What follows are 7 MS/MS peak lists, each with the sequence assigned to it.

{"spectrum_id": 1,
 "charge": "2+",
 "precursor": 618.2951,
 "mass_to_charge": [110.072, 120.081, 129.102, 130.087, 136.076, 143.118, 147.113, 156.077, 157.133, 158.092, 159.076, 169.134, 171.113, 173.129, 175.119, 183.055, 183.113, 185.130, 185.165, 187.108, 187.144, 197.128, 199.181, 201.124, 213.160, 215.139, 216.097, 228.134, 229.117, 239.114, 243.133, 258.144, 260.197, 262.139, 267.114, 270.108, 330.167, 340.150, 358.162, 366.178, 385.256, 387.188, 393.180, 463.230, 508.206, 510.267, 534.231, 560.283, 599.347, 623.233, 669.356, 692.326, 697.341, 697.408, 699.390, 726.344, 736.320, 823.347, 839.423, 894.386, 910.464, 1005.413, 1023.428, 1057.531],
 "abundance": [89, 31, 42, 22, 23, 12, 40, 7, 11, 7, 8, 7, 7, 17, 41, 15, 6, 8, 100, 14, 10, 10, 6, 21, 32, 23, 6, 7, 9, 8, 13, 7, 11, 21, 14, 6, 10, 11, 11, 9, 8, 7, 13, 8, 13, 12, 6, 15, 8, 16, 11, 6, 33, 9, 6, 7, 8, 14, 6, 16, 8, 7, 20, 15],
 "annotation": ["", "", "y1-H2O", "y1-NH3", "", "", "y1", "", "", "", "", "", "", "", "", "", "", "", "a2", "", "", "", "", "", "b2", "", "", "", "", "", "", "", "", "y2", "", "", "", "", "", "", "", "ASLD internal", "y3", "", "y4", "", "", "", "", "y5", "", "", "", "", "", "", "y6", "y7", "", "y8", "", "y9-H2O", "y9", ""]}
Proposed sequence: VIEASLDDMDK, 99%
Chemical formula: C51H86N12O21S | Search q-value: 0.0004 | Order not shown by the fragments: V1-I2

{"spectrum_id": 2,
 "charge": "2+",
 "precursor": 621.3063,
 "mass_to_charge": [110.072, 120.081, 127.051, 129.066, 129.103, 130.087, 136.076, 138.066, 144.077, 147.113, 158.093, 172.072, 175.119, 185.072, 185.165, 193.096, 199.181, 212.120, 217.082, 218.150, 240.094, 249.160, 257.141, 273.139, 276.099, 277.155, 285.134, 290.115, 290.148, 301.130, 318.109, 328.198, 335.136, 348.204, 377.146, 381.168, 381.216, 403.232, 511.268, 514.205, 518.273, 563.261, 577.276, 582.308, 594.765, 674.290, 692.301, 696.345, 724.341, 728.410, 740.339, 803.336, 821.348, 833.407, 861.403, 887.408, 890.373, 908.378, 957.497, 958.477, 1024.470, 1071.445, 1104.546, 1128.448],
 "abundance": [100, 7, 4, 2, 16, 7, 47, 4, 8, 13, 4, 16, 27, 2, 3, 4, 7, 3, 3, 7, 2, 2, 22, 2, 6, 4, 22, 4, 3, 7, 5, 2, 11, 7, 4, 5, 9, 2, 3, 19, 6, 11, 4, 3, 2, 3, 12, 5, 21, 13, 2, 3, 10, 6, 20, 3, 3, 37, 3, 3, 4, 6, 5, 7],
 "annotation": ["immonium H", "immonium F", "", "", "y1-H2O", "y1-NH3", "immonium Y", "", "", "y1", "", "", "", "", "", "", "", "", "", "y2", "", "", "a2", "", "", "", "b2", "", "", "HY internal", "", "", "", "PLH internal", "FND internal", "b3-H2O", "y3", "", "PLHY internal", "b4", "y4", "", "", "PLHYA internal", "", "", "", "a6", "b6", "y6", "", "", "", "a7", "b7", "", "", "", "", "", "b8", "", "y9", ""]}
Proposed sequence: HFNDPLHYAK, 99%
Chemical formula: C58H80N16O15 | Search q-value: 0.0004 | Order not shown by the fragments: N3-D4, P5-L6

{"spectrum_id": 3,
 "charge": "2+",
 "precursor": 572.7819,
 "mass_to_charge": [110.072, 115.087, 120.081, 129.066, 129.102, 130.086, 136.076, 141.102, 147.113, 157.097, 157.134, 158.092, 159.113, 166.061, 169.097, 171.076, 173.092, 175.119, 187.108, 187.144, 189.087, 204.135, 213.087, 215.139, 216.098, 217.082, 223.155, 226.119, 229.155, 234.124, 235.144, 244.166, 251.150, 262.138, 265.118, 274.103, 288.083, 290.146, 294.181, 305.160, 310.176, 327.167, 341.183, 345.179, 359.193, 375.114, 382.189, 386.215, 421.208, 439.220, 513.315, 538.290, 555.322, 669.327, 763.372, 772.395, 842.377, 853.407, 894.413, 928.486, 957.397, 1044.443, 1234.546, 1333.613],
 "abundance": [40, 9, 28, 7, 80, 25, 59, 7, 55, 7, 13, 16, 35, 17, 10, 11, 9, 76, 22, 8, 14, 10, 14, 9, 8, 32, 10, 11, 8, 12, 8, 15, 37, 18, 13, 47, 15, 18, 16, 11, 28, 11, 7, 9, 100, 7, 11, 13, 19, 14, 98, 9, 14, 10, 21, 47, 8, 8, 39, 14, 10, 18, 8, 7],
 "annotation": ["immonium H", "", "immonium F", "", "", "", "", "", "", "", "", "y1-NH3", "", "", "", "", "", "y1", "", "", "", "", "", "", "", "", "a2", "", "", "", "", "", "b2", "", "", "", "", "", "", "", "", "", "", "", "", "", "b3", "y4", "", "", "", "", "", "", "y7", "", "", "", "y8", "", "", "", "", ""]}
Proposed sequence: LHMFTEGPGR, 90%
Chemical formula: C50H77N15O14S | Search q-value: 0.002 | Order not shown by the fragments: L1-H2, F4-E6, G7-G9

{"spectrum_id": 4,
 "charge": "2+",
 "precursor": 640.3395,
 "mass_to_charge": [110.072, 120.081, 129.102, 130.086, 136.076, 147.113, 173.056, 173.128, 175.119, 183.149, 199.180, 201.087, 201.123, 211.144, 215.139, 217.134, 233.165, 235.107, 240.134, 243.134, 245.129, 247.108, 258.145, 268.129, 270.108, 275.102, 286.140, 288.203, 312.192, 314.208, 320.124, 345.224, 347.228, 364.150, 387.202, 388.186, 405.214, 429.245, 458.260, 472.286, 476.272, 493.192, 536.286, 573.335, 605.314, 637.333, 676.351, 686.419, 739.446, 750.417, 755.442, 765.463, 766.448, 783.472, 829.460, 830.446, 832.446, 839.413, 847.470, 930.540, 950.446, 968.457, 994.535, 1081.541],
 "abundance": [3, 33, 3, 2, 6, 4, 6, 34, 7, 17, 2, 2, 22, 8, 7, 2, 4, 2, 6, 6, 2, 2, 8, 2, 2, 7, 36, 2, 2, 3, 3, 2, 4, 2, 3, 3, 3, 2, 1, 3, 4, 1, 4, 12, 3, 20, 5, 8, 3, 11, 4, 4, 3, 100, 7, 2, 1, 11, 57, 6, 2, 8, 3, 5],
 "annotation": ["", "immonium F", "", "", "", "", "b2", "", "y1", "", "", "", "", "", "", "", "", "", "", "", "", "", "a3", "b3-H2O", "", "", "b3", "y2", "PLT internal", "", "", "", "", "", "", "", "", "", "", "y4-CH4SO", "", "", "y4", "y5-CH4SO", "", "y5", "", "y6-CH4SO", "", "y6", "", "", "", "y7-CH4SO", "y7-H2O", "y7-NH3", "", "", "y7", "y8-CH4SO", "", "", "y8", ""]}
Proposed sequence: GDLFPLTTM[Oxidation]LR, 99%
Chemical formula: C57H94N14O17S | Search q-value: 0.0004 | Order not shown by the fragments: G1-D2, T8-M9

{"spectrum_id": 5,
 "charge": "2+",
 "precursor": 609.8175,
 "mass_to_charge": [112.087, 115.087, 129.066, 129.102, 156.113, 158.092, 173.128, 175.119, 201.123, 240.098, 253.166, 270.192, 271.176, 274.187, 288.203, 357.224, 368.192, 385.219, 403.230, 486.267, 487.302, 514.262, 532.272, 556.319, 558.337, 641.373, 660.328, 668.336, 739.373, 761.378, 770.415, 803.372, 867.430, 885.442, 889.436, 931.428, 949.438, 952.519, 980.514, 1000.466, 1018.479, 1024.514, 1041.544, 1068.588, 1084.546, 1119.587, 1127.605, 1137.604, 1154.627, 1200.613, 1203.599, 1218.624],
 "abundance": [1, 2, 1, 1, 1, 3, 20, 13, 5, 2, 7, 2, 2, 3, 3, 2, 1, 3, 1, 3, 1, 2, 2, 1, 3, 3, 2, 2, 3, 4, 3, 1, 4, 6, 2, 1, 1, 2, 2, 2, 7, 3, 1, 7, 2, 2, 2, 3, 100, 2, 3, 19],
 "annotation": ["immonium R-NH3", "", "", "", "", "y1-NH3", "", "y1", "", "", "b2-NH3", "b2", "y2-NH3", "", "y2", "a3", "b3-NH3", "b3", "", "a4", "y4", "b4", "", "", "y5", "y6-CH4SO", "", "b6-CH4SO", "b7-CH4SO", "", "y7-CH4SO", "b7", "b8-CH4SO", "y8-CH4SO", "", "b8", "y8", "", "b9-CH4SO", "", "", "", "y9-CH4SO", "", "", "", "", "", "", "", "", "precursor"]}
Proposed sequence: LRDEM[Oxidation]AAQLR, 99%
Chemical formula: C49H87N17O17S | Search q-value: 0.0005 | Order not shown by the fragments: L1-R2

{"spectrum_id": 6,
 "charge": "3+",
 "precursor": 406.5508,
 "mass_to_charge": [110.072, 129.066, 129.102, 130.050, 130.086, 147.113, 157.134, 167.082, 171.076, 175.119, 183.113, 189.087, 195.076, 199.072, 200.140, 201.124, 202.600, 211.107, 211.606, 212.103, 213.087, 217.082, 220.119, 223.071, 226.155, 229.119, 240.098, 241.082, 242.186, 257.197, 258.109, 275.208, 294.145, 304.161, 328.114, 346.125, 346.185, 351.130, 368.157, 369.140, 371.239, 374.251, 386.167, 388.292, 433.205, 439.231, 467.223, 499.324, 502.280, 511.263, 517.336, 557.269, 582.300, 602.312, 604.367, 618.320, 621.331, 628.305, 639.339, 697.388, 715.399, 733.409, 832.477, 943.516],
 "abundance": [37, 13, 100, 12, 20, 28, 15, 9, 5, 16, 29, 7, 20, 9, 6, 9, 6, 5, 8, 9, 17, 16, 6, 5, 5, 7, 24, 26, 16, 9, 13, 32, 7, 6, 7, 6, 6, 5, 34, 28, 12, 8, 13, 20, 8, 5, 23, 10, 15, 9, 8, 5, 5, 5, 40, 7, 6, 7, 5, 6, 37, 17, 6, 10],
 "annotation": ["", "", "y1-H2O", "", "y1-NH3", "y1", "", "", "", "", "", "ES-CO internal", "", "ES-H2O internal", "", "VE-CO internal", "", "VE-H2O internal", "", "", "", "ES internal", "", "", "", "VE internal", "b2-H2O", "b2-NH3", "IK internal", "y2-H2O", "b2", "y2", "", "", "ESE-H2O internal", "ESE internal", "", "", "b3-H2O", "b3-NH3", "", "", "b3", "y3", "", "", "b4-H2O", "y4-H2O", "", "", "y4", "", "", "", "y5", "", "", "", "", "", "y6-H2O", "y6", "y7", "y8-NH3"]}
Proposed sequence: QEQVESEIKK, 99%
Chemical formula: C51H88N14O20 | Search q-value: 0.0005 | Order not shown by the fragments: Q1-E2

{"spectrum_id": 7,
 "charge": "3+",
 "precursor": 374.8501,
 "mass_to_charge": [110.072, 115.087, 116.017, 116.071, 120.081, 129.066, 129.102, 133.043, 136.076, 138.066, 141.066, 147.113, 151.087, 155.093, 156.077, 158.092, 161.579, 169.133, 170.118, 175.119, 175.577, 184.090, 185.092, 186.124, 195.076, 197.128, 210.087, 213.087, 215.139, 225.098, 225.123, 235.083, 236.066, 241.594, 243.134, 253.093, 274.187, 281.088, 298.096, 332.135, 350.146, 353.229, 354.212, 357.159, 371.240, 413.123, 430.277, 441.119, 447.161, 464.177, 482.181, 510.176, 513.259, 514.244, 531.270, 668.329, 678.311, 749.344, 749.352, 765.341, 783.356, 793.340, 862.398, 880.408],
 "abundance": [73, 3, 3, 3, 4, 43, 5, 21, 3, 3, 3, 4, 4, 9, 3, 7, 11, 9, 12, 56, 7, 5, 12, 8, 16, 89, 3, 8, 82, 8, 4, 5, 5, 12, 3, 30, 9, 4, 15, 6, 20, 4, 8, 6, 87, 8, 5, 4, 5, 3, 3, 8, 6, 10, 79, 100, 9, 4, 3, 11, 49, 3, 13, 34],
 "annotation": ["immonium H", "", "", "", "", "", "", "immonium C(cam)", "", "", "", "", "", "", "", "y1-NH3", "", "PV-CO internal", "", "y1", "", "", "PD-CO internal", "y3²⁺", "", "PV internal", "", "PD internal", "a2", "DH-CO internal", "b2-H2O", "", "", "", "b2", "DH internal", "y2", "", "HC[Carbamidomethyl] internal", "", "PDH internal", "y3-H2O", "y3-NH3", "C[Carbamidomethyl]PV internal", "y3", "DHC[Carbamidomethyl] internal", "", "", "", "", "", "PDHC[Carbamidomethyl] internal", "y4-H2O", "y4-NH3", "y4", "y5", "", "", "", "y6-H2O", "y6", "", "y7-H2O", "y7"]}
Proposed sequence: EIPDHC[Carbamidomethyl]PVR, 99%
Chemical formula: C47H75N15O15S | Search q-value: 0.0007 | Order not shown by the fragments: E1-I2

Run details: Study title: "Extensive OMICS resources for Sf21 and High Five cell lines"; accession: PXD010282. Species in the dataset: Spodoptera frugiperda and Trichoplusia ni. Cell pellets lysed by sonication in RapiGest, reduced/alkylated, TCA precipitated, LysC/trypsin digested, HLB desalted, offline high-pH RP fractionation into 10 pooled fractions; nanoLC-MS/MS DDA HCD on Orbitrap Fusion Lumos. Proteolysis: trypsin. Note that fragments of known charge are reported as if singly charged.